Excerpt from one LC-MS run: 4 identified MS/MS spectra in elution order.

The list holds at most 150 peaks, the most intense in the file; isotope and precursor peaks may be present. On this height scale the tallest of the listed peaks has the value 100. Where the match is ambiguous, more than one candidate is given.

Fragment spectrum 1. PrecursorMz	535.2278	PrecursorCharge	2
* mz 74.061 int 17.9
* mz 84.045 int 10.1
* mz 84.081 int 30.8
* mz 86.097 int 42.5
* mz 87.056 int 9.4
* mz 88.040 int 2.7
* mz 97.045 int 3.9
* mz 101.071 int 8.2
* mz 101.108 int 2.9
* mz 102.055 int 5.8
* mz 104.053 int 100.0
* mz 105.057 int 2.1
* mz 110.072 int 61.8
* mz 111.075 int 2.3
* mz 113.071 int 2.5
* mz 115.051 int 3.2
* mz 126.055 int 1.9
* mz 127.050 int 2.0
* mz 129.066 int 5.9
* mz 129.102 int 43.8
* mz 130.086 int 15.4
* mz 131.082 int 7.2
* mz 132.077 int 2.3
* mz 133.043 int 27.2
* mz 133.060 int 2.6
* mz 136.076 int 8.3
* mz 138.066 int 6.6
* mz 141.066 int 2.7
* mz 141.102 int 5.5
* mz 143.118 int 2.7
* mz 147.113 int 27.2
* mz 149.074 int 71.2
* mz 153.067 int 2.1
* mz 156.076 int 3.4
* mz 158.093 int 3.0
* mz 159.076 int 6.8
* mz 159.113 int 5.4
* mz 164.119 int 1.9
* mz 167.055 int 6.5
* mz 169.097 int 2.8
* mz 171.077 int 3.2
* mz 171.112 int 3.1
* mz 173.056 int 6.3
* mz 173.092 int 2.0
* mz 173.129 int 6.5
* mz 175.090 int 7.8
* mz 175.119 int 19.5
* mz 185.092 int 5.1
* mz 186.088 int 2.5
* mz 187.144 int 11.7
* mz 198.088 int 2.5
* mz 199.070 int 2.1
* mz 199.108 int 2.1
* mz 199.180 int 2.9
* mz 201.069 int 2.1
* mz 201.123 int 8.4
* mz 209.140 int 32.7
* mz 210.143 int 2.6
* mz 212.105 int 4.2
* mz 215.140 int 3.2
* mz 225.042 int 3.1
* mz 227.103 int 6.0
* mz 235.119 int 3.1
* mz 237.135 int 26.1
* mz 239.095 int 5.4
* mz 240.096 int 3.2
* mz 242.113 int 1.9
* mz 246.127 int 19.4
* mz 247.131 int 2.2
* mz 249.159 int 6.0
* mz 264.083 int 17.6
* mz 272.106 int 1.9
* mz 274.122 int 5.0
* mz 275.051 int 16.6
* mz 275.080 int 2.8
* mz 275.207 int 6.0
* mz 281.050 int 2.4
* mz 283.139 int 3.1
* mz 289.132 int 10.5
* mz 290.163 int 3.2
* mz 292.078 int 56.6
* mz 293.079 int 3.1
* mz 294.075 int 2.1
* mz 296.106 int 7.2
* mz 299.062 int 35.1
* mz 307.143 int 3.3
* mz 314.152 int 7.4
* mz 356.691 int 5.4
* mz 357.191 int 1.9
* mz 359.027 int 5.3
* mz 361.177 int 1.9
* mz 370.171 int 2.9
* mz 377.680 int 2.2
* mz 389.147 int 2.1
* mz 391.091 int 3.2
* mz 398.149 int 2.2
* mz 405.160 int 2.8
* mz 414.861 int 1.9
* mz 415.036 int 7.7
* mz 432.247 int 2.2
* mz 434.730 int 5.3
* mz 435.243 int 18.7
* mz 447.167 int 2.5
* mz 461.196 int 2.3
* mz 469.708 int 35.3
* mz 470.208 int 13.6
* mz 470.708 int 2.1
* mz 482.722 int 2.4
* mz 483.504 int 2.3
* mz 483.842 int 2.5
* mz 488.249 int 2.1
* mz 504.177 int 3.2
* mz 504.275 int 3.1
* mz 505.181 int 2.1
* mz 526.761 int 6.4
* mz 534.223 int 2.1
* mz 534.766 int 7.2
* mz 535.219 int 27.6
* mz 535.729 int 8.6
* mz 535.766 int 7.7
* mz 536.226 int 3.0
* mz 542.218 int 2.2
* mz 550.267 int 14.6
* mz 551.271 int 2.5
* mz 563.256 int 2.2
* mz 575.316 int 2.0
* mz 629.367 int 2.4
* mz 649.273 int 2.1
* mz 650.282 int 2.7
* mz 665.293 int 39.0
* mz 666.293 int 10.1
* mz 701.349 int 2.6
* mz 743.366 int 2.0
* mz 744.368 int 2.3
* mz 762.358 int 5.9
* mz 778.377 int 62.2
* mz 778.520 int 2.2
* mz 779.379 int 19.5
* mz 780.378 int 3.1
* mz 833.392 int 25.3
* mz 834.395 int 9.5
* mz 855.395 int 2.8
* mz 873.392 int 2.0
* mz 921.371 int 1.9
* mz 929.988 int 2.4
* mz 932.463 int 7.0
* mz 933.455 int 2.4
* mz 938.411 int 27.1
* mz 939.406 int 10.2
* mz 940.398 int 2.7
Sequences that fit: {"MC(+57.02)IDDC(+57.02)KK": 0.99}
Mods: carbamidomethylation on C2 and carbamidomethylation on C6
Elemental formula: C41H72N12O15S3
Monoisotopic mass: 1068.4402 Da
Observed mass: 1068.441 Da
Ion assignments: y1 = 147.113 | y2 = 275.207 | y3 = 435.243 | y4 = 550.267 | y5 = 665.293 | y6 = 778.377 | y7 = 938.411 | y7(2+) = 469.708 | b2 = 292.078 | b3 = 405.160 | y1-18 = 129.102 | y1-17 = 130.086 | y7-17 = 921.371 | y7-17(2+) = 461.196 | a2 = 264.083 | internal C(+57.02)ID = 389.147 | internal DDC(+57.02) = 391.091 | internal C(+57.02)IDD = 504.177 | Imm-K-17 = 84.081 | Imm-L/I = 86.097 | Imm-D = 88.040 | Imm-K = 101.108 | Imm-M = 104.053 | Imm-C(cam) = 133.043 | Imm-M isotope = 105.057 | b2 isotope = 293.079 | y7(2+) isotope = 470.208 | y7(2+) 2nd isotope = 470.708 | internal C(+57.02)IDD isotope = 505.181 | y4 isotope = 551.271 | y5 isotope = 666.293 | y6 isotope = 779.379 | y6 2nd isotope = 780.378 | y7 isotope = 939.406
Likely also present: HVAINC(+57.02)AER/2 at m/z 535.26, with y1 = 175.119 | b2 = 237.135 | y5 = 649.273 | y6 = 762.358 | y7 = 833.392 | y8 = 932.463

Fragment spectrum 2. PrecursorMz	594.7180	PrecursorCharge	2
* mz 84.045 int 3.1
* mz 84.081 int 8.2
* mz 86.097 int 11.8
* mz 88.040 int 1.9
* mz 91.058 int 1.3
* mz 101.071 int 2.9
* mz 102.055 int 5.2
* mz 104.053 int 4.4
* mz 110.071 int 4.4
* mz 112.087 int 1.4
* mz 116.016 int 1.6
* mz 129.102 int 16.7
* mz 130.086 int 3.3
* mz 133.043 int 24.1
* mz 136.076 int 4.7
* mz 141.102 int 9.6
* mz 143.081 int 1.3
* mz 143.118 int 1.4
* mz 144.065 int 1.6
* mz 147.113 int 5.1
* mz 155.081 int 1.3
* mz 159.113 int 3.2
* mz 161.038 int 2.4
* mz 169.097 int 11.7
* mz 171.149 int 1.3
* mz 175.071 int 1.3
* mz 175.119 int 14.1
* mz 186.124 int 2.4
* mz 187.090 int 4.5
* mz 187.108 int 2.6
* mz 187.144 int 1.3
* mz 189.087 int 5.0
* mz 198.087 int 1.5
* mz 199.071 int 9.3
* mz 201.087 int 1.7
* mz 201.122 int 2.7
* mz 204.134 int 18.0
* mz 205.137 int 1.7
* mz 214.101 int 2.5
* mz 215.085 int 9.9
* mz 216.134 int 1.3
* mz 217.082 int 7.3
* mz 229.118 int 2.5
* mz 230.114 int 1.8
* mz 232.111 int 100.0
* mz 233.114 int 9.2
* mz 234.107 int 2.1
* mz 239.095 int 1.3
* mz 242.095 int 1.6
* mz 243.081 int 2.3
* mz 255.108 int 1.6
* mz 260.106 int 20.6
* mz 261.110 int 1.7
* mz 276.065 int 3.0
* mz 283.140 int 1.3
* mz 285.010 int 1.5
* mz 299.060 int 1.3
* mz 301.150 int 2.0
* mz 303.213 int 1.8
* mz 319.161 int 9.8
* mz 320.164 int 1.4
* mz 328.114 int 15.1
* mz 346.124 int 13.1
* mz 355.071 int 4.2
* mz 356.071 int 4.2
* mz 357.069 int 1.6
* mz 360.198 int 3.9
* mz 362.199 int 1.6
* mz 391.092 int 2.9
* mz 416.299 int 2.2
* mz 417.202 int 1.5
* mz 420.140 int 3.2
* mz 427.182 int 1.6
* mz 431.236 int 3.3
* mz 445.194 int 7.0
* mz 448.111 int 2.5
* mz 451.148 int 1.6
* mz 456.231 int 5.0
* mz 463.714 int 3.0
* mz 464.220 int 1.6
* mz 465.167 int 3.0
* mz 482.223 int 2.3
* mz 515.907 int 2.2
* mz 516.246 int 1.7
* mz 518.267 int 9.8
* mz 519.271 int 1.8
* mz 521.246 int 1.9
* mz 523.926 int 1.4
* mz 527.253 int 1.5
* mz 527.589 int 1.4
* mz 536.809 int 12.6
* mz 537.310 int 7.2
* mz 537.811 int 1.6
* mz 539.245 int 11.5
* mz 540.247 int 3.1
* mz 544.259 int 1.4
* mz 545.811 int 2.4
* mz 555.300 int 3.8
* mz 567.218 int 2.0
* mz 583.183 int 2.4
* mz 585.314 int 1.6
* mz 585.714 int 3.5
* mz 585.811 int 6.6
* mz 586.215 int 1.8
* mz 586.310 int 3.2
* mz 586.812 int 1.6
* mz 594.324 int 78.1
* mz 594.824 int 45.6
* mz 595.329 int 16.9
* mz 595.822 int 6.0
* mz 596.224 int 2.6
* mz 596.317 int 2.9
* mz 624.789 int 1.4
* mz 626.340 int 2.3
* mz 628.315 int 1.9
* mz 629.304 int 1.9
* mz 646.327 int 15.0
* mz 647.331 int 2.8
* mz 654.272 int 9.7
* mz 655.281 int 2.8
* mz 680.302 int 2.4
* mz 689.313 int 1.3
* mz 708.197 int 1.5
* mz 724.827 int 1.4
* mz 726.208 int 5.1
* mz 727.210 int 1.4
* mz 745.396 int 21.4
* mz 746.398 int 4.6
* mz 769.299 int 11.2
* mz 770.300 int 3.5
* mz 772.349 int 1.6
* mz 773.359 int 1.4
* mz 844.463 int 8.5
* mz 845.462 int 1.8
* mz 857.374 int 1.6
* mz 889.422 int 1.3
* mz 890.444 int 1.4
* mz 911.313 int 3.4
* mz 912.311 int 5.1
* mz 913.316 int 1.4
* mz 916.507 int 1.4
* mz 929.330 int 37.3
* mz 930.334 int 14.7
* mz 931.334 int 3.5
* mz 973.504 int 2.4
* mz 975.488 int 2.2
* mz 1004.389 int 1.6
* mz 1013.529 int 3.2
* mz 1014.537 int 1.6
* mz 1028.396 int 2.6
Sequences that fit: {"C(+57.02)VC(+57.02)DDGYDGK": 0.99}
Mods: carbamidomethylation on C1 and carbamidomethylation on C3
Elemental formula: C46H69N13O20S2
Monoisotopic mass: 1187.4223 Da
Observed mass: 1187.421 Da
Ion assignments: y1 = 147.113 | y2 = 204.134 | y3 = 319.161 | y4 = 482.223 | y5 = 539.245 | y6 = 654.272 | y7 = 769.299 | y8 = 929.330 | y8(2+) = 465.167 | y9 = 1028.396 | b2 = 260.106 | b3 = 420.140 | y1-18 = 129.102 | y1-17 = 130.086 | y2-18 = 186.124 | y2-17 = 187.108 | y3-18 = 301.150 | y8-18 = 911.313 | y8-17 = 912.311 | b2-18 = 242.095 | a1 = 133.043 | a2 = 232.111 | precursor-18(2+) = 585.714 | internal C(+57.02)D = 276.065 | internal C(+57.02)DD = 391.092 | internal C(+57.02)DDG = 448.111 | internal DDGY = 451.148 | Imm-K-17 = 84.081 | Imm-D = 88.040 | Imm-Y = 136.076 | y2 isotope = 205.137 | a2 isotope = 233.114 | b2 isotope = 261.110 | y3 isotope = 320.164 | y5 isotope = 540.247 | precursor-18(2+) isotope = 586.215 | y6 isotope = 655.281 | y7 isotope = 770.300 | y8-17 isotope = 913.316 | y8 isotope = 930.334 | y8 2nd isotope = 931.334
Likely also present: DREIEELKR/2 at m/z 594.32, with y1 = 175.119 | y2 = 303.213 | y3 = 416.299 | b6 = 772.349 | y7 = 916.507 | b8 = 1013.529

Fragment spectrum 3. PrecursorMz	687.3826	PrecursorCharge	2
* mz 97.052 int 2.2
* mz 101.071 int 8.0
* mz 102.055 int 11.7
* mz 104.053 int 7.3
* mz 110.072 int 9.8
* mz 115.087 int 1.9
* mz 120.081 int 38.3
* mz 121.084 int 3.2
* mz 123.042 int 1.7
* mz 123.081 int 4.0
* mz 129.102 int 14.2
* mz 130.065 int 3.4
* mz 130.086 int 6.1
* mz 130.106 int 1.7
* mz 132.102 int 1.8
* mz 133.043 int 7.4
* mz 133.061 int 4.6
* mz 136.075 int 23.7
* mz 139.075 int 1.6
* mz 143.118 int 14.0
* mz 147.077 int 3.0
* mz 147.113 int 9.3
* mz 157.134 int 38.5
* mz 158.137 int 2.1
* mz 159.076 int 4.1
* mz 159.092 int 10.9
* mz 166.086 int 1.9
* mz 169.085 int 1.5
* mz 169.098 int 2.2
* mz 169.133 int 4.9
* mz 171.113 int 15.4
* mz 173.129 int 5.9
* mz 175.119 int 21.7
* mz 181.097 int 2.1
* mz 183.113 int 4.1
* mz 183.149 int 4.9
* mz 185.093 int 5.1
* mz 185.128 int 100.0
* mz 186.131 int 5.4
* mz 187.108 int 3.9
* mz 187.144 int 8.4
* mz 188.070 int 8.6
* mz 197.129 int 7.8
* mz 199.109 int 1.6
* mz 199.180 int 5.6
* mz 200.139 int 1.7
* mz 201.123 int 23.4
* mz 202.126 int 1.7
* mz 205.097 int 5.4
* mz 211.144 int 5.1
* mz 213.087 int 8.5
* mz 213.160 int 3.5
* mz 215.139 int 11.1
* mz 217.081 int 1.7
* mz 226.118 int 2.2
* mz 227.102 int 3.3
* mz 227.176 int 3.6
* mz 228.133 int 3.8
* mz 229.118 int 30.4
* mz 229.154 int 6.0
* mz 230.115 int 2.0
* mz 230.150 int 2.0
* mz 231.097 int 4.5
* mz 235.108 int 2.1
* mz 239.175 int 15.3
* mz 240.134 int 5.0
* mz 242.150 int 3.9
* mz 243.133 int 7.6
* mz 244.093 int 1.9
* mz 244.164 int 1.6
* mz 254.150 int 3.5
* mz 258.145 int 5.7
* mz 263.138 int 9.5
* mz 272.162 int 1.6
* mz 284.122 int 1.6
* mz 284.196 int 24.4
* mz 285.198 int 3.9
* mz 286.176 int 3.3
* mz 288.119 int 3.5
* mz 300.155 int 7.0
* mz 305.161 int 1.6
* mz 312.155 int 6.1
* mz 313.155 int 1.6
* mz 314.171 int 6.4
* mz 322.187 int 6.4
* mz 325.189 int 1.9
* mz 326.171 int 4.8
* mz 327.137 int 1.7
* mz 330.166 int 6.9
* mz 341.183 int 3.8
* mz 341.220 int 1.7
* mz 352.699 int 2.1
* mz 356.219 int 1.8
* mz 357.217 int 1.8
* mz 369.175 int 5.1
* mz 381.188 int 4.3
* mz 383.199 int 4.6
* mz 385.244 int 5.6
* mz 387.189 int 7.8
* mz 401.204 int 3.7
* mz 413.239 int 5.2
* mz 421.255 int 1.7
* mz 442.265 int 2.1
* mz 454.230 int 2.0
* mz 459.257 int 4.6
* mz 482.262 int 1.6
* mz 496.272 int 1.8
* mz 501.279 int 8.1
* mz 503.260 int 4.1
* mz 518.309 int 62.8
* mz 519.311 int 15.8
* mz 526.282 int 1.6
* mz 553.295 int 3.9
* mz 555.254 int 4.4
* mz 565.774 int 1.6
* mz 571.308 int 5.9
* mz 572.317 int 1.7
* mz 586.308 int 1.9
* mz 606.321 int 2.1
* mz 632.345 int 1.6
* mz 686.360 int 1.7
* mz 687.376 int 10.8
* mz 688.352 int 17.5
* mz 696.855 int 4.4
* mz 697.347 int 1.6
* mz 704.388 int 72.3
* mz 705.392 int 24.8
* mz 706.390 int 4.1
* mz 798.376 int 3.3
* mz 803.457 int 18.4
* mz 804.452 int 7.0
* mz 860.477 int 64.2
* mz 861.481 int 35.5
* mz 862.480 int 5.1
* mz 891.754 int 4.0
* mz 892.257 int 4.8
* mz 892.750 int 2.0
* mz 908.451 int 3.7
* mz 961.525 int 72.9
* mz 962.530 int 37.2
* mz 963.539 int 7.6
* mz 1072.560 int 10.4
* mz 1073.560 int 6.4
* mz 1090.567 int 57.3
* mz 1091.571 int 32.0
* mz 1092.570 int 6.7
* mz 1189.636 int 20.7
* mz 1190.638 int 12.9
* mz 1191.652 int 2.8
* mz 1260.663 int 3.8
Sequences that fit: {"LAVETGVWPVFR": 0.99}
Mods: none
Elemental formula: C66H100N16O16
Monoisotopic mass: 1372.7503 Da
Observed mass: 1372.751 Da
Ion assignments: y1 = 175.119 | y2 = 322.187 | y3 = 421.255 | y4 = 518.309 | y5 = 704.388 | y6 = 803.457 | y7 = 860.477 | y8 = 961.525 | y9 = 1090.567 | y10 = 1189.636 | y11 = 1260.663 | b2 = 185.128 | b3 = 284.196 | b4 = 413.239 | b6 = 571.308 | y2-17 = 305.161 | y4-17 = 501.279 | y9-18 = 1072.560 | b5-18 = 496.272 | b6-18 = 553.295 | a2 = 157.134 | a4 = 385.244 | internal AV-28 = 143.118 | internal TG = 159.076 | internal PV-28 = 169.133 | internal AV = 171.113 | internal PV = 197.129 | internal VE-28 = 201.123 | internal ET-18 = 213.087 | internal VE = 229.118 | internal ET = 231.097 | internal TGV-18 = 240.134 | internal TGV = 258.145 | internal ETG = 288.119 | internal AVE = 300.155 | internal VET-18 = 312.155 | internal VET = 330.166 | internal VETG = 387.189 | internal AVET = 401.204 | Imm-E = 102.055 | Imm-F = 120.081 | Imm-W = 159.092 | Imm-F isotope = 121.084 | a2 isotope = 158.137 | b2 isotope = 186.131 | internal VE-28 isotope = 202.126 | b3 isotope = 285.198 | internal VET-18 isotope = 313.155 | y4 isotope = 519.311 | b6 isotope = 572.317 | y5 isotope = 705.392 | y5 2nd isotope = 706.390 | y7 isotope = 861.481 | y7 2nd isotope = 862.480 | y8 isotope = 962.530 | y8 2nd isotope = 963.539 | y9-18 isotope = 1073.560 | y9 isotope = 1091.571 | y9 2nd isotope = 1092.570 | y10 isotope = 1190.638 | y10 2nd isotope = 1191.652

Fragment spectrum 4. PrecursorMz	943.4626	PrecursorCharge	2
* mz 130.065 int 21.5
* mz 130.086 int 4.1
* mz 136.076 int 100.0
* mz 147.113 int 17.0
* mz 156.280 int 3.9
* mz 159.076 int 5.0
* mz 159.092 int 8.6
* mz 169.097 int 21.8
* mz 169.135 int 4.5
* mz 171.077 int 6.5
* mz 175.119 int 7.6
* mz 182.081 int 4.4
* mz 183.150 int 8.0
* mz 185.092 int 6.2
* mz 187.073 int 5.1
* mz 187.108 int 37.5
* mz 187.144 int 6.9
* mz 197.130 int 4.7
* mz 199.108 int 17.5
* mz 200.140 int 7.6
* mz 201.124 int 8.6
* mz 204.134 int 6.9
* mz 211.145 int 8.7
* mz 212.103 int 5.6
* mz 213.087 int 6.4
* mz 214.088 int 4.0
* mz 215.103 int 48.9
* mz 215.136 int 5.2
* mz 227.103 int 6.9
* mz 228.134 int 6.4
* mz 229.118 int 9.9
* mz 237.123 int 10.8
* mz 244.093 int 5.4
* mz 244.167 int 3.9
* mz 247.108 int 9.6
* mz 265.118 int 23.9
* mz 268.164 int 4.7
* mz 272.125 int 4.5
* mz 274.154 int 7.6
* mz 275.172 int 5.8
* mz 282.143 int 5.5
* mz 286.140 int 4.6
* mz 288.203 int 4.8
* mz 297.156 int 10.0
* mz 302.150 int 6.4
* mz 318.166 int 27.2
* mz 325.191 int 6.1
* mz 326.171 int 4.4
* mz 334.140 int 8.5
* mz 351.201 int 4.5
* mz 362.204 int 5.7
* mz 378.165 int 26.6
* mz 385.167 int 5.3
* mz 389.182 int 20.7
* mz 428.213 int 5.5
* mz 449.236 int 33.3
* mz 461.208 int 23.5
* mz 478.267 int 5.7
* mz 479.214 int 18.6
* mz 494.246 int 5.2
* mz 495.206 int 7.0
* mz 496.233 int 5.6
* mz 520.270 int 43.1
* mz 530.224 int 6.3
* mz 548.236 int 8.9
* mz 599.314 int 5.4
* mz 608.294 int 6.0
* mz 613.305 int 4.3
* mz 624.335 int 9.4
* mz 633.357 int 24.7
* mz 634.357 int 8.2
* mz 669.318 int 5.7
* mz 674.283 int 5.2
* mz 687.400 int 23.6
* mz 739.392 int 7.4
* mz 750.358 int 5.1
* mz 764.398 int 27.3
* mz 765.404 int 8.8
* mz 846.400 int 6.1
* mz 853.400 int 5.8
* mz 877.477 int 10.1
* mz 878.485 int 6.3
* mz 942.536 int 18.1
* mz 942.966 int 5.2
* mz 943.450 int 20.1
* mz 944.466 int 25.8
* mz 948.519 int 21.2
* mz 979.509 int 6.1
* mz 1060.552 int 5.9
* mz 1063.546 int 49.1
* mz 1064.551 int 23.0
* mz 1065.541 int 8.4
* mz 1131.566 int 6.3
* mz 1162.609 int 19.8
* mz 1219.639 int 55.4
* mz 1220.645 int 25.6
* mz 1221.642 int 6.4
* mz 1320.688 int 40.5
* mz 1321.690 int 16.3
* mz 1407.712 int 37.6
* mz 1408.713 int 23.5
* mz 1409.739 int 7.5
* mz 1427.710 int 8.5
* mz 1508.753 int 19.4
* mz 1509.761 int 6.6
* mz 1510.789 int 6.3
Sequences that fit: {"DVYTSTGVDALMLASSAGK": 0.99}
Mods: none
Elemental formula: C80H132N20O30S
Monoisotopic mass: 1884.9139 Da
Observed mass: 1884.911 Da
Ion assignments: y1 = 147.113 | y2 = 204.134 | y3 = 275.172 | y4 = 362.204 | y5 = 449.236 | y6 = 520.270 | y7 = 633.357 | y8 = 764.398 | y9 = 877.477 | y10 = 948.519 | y11 = 1063.546 | y12 = 1162.609 | y13 = 1219.639 | y14 = 1320.688 | y15 = 1407.712 | y16 = 1508.753 | b2 = 215.103 | b3 = 378.165 | b4 = 479.214 | y1-17 = 130.086 | b4-18 = 461.208 | b5-18 = 548.236 | a2 = 187.108 | internal TG = 159.076 | internal DA = 187.073 | internal YT-28 = 237.123 | internal YT-18 = 247.108 | internal YT = 265.118 | internal GVD = 272.125 | internal VDA = 286.140 | Imm-Y = 136.076 | y7 isotope = 634.357 | y8 isotope = 765.404 | y9 isotope = 878.485 | y11 isotope = 1064.551 | y13 isotope = 1220.645 | y13 2nd isotope = 1221.642 | y14 isotope = 1321.690 | y15 isotope = 1408.713 | y16 isotope = 1509.761

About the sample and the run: Taxon: Giardia lamblia ATCC 50803. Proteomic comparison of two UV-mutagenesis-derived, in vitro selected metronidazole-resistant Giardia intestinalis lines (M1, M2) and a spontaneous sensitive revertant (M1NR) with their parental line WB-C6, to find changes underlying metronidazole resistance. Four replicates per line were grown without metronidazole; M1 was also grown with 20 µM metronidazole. The sample: material: trophozoite cells; medium: TYI-S-33; strain: WB-C6; genotype: parental, metronidazole sensitive. The digest was prepared with trypsin. MS2 spectra: HCD, acquired on Q Exactive Plus.